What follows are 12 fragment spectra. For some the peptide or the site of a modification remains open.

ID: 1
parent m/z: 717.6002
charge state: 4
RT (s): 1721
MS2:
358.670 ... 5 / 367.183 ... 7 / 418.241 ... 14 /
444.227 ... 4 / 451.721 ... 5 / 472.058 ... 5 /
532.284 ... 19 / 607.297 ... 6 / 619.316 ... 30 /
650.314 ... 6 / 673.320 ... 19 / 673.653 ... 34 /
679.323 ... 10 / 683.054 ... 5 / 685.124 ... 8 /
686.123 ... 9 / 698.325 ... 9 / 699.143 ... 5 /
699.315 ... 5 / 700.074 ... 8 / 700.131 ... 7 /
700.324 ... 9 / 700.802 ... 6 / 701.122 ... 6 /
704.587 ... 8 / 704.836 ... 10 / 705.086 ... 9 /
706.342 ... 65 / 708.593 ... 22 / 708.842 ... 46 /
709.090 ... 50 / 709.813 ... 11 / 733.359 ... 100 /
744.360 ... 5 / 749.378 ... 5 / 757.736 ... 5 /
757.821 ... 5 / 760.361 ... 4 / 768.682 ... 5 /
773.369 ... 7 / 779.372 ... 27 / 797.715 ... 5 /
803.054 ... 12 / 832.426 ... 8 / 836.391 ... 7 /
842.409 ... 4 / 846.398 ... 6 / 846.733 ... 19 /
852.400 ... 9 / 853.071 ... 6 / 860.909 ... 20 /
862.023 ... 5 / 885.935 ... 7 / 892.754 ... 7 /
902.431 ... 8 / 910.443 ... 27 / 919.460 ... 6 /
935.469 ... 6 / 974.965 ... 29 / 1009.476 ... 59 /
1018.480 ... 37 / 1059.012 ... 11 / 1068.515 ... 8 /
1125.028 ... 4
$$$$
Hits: {"AGAIMQTTQGAYGHVAYVESVNSNGSVR": "90%"}
Modified residues: none
Formula: C121H191N37O42S
Error: +1.7 ppm
Share of listed intensity explained: 45%
Bond coverage: 11 of 27
Protein match: Staphylococcal secretory antigen ssaA2 (ssaA2, Q99RX4)
Residues: 210-237
Order taken from the database: A1-I4, Q6-A16, G25-R28
Explained peaks: 418.241 is y4, 532.284 is y5, 619.316 is y6, 733.359 is y7, 367.183 is y7 2+, 832.426 is y8, 919.460 is y9, 852.400 is y24 3+, 444.227 is b5, 779.372 is b16 2+, 860.909 is b17 2+, 910.443 is b18 2+, 974.965 is b19 2+, 1018.480 is b20 2+, 1125.028 is b22 2+, 358.670 is y7-NH3 2+, 451.721 is y9-NH3 2+, 1009.476 is b20-H2O 2+, 1059.012 is b21-H2O 2+

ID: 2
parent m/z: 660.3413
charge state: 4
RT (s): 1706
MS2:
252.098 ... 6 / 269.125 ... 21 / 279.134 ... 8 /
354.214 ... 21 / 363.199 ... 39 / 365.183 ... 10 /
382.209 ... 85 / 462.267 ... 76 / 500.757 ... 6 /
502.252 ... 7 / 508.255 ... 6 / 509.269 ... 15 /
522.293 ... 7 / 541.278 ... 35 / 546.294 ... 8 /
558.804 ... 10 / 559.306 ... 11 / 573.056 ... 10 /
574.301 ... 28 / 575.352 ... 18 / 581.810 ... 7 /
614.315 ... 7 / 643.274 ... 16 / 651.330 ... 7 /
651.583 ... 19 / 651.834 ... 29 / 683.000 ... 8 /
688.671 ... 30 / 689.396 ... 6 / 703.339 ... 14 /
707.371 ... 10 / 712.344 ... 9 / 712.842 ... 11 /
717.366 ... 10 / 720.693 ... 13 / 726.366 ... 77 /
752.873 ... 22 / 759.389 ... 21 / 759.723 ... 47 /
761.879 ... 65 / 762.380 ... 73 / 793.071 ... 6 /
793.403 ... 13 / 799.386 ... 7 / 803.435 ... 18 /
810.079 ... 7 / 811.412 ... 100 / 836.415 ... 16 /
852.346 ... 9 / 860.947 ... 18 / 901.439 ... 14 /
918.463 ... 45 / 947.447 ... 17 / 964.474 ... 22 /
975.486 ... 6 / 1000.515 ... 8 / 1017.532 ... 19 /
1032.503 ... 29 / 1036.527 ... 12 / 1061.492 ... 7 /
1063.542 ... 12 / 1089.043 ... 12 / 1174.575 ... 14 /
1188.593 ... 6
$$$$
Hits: {"KDLSNAGAHVVDESVVVDNNIVTSR": "90%"}
Modified residues: none
Formula: C110H184N34O41
Error: +0.1 ppm
Share of listed intensity explained: 68%
Bond coverage: 10 of 24
Protein match: Uncharacterized protein SAV1875 (SAV1875, P0A0K0)
Residues: 130-154
Order taken from the database: K1-S14, S24-R25
Explained peaks: 363.199 is y3, 462.267 is y4, 575.352 is y5, 689.396 is y6, 803.435 is y7, 918.463 is y8, 1017.532 is y9, 509.269 is y9 2+, 558.804 is y10 2+, 712.344 is b14 2+, 761.879 is b15 2+, 508.255 is b15 3+, 811.412 is b16 2+, 541.278 is b16 3+, 860.947 is b17 2+, 574.301 is b17 3+, 975.486 is b19 2+, 1032.503 is b20 2+, 688.671 is b20 3+, 1089.043 is b21 2+, 726.366 is b21 3+, 759.389 is b22 3+, 793.071 is b23 3+, 901.439 is y8-NH3, 1000.515 is y9-NH3, 500.757 is y9-NH3 2+, 707.371 is y13-H2O 2+, 703.339 is b14-H2O 2+, 752.873 is b15-H2O 2+, 559.306 is y10 2+ M+1, 712.842 is b14 2+ M+1, 759.723 is b22 3+ M+1, 762.380 is b15 2+ M+1, 793.403 is b23 3+ M+1

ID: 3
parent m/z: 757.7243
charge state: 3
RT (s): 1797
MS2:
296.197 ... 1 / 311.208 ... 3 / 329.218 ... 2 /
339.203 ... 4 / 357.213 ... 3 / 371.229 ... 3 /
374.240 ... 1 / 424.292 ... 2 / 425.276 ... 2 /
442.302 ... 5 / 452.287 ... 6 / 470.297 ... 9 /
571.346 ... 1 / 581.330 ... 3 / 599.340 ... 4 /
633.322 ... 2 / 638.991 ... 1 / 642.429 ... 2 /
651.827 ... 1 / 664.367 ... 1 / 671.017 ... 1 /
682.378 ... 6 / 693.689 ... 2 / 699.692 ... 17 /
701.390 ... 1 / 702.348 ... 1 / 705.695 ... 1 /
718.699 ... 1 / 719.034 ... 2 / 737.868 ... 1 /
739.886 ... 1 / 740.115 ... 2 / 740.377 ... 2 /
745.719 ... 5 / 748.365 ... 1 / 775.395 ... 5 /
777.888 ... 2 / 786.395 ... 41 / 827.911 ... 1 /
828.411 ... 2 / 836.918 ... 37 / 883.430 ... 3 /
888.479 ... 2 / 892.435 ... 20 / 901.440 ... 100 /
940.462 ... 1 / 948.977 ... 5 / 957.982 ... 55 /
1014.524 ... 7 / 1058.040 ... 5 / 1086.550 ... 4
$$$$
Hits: {"VGSLIETPATYNHLSAQDNLK": "99%"}
Modified residues: none
Formula: C99H159N27O34
Error: -1.4 ppm
Share of listed intensity explained: 87%
Bond coverage: 13 of 20
Order taken from the database: Y11-H13, S15-D18, N19-K21
Explained peaks: 374.240 is y3, 775.395 is y7, 888.479 is y8, 651.827 is y11 2+, 702.348 is y12 2+, 737.868 is y13 2+, 786.395 is y14 2+, 836.918 is y15 2+, 901.440 is y16 2+, 957.982 is y17 2+, 1014.524 is y18 2+, 1058.040 is y19 2+, 705.695 is y19 3+, 1086.550 is y20 2+, 357.213 is b4, 470.297 is b5, 599.340 is b6, 777.888 is y14-NH3 2+, 828.411 is y15-NH3 2+, 892.435 is y16-H2O 2+, 948.977 is y17-H2O 2+, 339.203 is b4-H2O, 452.287 is b5-H2O, 581.330 is b6-H2O, 682.378 is b7-H2O, 739.886 is b14-H2O 2+, 740.377 is b14-NH3 2+, 940.462 is b18-H2O 2+, 329.218 is a4, 442.302 is a5, 571.346 is a6, 371.229 is internal GSLI

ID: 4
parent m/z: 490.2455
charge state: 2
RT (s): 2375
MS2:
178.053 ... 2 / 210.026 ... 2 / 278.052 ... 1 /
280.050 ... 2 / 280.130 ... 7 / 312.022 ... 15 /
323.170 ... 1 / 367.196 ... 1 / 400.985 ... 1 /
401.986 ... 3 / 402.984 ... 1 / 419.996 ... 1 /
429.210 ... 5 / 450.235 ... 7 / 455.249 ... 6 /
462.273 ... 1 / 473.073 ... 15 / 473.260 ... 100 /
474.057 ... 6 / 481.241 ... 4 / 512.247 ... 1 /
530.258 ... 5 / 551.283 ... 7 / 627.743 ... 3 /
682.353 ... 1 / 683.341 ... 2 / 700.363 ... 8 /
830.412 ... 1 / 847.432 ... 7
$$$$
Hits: {"NSGGLTGIFN": "90%"}
Modified residues: none
Formula: C42H66N12O15
Error: -0.6 ppm
Share of listed intensity explained: 25%
Bond coverage: 4 of 9
Order taken from the database: N1-L5, G7-I8
Explained peaks: 280.130 is y2, 450.235 is y4, 551.283 is y5, 429.210 is b5, 530.258 is b6, 700.363 is b8, 847.432 is b9, 512.247 is b6-H2O, 682.353 is b8-H2O, 683.341 is b8-NH3, 830.412 is b9-NH3, 481.241 is parent-H2O 2+

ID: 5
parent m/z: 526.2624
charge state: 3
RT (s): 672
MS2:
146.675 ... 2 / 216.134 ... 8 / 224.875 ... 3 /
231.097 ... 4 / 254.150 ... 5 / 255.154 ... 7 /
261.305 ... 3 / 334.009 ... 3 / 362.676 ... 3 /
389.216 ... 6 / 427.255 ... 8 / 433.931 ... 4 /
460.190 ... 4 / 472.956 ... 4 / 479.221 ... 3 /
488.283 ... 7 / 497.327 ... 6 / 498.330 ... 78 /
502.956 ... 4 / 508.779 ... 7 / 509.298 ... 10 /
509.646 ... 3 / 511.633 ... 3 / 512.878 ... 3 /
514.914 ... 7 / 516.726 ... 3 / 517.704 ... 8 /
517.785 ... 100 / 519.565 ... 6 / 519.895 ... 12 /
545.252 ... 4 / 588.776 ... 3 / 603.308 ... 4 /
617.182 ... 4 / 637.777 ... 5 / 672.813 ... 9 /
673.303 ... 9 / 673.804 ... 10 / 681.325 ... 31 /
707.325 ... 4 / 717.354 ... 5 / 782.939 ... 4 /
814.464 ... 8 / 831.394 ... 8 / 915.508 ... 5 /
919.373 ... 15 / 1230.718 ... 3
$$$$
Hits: {"SKPAQSFNNDVNQK": "90%"}
Modified residues: none
Formula: C66H105N21O24
Error: +0.8 ppm
Share of listed intensity explained: 19%
Bond coverage: 6 of 13
Order taken from the database: S1-K2, P3-F7, N12-K14
Explained peaks: 389.216 is y3, 488.283 is y4, 603.308 is y5, 717.354 is y6, 831.394 is y7, 681.325 is y12 2+, 216.134 is b2, 545.252 is b10 2+, 672.813 is y12-NH3 2+, 479.221 is b9-NH3 2+, 707.325 is b13-NH3 2+

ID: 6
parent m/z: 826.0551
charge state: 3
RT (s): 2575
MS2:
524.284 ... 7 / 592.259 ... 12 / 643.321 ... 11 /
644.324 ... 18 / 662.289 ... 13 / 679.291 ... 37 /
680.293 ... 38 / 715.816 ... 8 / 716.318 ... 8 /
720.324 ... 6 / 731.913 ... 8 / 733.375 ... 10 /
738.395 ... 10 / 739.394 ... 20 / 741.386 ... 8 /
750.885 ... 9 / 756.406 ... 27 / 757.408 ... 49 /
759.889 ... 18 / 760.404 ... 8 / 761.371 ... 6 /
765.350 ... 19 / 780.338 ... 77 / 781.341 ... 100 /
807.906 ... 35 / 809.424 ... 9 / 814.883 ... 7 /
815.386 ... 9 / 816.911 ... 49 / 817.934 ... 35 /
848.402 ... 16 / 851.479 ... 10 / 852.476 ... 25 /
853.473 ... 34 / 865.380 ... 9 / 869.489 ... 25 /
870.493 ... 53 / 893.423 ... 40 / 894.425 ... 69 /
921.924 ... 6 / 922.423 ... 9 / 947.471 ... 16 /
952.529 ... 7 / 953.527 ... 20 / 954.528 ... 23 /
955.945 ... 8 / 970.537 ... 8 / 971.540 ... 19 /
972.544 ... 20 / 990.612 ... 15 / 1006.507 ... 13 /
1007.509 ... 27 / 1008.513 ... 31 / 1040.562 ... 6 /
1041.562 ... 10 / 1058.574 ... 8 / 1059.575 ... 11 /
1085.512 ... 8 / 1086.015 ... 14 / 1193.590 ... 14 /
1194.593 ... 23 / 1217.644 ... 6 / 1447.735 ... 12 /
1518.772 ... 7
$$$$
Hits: {"AGEVYEASNAQYFVVDPVMVC(cam)K": "60%"}
Explained peaks: 733.375 is y6, 848.402 is y7, 947.471 is y8, 720.324 is b7

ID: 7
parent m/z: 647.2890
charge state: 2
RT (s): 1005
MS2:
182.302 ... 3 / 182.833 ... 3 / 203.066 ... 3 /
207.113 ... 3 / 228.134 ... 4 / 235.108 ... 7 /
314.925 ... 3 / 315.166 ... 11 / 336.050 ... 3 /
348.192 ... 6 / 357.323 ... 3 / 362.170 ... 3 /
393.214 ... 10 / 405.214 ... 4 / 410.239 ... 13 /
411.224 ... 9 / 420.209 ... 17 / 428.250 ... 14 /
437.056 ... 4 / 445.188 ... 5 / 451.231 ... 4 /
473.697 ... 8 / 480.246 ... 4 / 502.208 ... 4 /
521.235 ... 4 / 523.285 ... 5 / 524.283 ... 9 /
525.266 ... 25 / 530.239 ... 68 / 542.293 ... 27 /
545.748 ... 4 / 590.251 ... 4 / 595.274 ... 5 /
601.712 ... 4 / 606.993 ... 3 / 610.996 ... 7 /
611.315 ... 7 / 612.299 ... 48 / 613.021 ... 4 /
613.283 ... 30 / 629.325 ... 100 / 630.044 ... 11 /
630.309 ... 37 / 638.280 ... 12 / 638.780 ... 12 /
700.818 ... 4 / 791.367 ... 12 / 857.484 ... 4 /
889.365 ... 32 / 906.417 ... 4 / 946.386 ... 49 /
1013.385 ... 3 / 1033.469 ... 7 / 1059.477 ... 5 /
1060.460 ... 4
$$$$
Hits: {"AYLGPSDEGNDR": "90%"}
Modified residues: none
Formula: C53H80N16O22
Error: +0.1 ppm
Share of listed intensity explained: 31%
Bond coverage: 4 of 11
Order taken from the database: A1-Y2, P5-D7, E8-R12
Explained peaks: 590.251 is y5, 889.365 is y8, 445.188 is y8 2+, 946.386 is y9, 473.697 is y9 2+, 1059.477 is y10, 530.239 is y10 2+, 235.108 is b2, 348.192 is b3, 405.214 is b4, 521.235 is y10-H2O 2+, 207.113 is a2, 638.280 is parent-H2O 2+, 638.780 is parent-NH3 2+

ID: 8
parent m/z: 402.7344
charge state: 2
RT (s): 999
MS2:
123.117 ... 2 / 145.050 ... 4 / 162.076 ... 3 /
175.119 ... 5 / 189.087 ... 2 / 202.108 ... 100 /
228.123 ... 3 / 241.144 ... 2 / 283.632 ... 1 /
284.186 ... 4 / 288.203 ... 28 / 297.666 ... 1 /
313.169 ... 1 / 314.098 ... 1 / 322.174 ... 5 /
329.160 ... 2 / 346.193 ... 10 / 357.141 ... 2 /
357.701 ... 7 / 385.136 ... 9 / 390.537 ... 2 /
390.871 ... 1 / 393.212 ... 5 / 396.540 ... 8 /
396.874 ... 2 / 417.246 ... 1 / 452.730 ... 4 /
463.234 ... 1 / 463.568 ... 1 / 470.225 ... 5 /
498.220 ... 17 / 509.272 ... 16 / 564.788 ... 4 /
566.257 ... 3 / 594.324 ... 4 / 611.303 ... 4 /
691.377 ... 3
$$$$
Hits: {"LPYGVQK": "80%"}
Explained peaks: 594.324 is y5, 297.666 is y5 2+, 691.377 is y6, 346.193 is y6 2+

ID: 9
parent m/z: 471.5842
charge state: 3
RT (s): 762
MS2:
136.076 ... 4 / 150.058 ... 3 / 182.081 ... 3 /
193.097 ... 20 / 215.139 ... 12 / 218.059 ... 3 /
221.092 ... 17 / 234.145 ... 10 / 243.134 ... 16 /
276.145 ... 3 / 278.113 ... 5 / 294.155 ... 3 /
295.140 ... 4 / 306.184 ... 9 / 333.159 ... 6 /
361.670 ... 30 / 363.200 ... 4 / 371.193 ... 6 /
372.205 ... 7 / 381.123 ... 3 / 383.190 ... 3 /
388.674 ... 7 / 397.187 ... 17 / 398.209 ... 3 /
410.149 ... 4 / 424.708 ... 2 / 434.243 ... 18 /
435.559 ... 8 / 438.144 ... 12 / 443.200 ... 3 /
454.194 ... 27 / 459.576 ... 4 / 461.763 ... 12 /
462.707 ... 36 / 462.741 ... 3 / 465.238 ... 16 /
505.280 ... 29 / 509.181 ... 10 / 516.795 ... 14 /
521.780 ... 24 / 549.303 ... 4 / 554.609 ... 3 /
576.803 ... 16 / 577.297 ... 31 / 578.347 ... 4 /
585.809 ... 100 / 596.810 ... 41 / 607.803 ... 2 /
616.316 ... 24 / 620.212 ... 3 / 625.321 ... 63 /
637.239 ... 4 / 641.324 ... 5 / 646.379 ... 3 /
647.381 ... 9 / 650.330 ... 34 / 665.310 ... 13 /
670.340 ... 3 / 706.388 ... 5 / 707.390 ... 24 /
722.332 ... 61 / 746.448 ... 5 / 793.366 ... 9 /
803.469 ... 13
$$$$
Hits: {"IEQLADEGNKPAK": "90%"}
Modified residues: none
Formula: C60H101N17O22
Error: +0.0 ppm
Share of listed intensity explained: 31%
Bond coverage: 5 of 12
Order taken from the database: A5-D6, E7-K13
Explained peaks: 372.205 is y7 2+, 465.238 is y9 2+, 521.780 is y10 2+, 585.809 is y11 2+, 650.330 is y12 2+, 243.134 is b2, 371.193 is b3, 670.340 is b6, 363.200 is y7-H2O 2+, 576.803 is y11-H2O 2+, 577.297 is y11-NH3 2+, 641.324 is y12-H2O 2+, 215.139 is a2

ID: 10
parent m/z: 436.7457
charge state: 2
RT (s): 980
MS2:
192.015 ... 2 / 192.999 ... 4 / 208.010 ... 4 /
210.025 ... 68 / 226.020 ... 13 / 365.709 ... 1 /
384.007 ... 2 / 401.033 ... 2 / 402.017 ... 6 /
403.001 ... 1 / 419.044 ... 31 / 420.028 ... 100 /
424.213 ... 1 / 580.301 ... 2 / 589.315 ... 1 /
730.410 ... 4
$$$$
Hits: {"AANDLLQK": "60%"}
Explained peaks: 730.410 is y6, 365.709 is y6 2+, 580.301 is b6-H2O

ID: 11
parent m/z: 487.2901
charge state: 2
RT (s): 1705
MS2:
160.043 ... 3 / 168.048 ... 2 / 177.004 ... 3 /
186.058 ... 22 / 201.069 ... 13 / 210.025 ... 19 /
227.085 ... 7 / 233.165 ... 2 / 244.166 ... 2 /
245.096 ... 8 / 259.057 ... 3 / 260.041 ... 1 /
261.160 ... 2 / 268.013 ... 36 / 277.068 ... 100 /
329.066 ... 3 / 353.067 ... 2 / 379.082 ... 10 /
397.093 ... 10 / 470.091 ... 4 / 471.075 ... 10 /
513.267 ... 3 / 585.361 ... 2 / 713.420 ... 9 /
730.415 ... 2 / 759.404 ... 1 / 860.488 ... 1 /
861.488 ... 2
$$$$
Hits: {"IFQEVLPK": "90%"}
Modified residues: none
Formula: C47H76N10O12
Error: +1.3 ppm
Share of listed intensity explained: 7%
Bond coverage: 4 of 7
Protein match: Putative aldehyde dehydrogenase AldA (aldA, Q99X54)
Residues: 197-204
Order taken from the database: E4-L6, P7-K8
Explained peaks: 244.166 is y2, 585.361 is y5, 713.420 is y6, 860.488 is y7, 261.160 is b2, 730.415 is b6, 233.165 is a2

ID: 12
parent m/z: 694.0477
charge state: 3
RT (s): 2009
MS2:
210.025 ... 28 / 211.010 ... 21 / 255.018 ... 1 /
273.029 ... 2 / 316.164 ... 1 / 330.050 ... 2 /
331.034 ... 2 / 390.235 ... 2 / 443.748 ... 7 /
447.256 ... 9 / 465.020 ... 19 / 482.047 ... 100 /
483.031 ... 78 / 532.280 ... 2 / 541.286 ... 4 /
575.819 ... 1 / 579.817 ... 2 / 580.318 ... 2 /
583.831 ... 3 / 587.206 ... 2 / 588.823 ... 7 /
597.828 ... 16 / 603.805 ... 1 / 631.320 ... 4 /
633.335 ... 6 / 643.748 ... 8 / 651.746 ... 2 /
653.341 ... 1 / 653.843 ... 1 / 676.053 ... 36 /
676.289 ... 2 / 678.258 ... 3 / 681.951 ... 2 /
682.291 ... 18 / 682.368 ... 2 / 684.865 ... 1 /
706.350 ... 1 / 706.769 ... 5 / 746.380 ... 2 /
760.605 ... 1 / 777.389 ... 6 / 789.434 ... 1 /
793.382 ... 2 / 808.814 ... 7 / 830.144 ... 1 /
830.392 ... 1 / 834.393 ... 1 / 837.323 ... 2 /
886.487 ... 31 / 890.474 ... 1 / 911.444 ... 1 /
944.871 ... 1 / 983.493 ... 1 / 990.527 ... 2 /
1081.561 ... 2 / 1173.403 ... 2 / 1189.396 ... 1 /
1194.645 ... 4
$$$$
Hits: {"IAHSTLLGSSNIPSIELAEK": "60%"}
Explained peaks: 789.434 is y7, 886.487 is y8, 443.748 is y8 2+, 1081.561 is b11, 541.286 is b11 2+, 1194.645 is b12, 597.828 is b12 2+, 532.280 is b11-H2O 2+, 588.823 is b12-H2O 2+

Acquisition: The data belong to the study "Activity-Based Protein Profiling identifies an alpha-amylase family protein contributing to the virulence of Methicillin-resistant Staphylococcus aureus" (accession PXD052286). organism=Staphylococcus aureus. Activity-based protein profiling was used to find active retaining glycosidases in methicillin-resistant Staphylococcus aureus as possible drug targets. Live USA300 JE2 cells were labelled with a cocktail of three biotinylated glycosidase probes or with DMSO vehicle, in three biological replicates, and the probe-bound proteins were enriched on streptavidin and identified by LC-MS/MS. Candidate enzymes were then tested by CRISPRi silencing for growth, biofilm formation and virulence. Live cells labelled with biotinylated probes (2 µM) or DMSO, lysed in RIPA, streptavidin enrichment, on-bead trypsin digestion, C18 cleanup; nanoLC C18 60 min gradient, Orbitrap Exploris 480 DDA Top20; Proteome Discoverer 2.5. enzyme=trypsin. Ions fragmented via CID.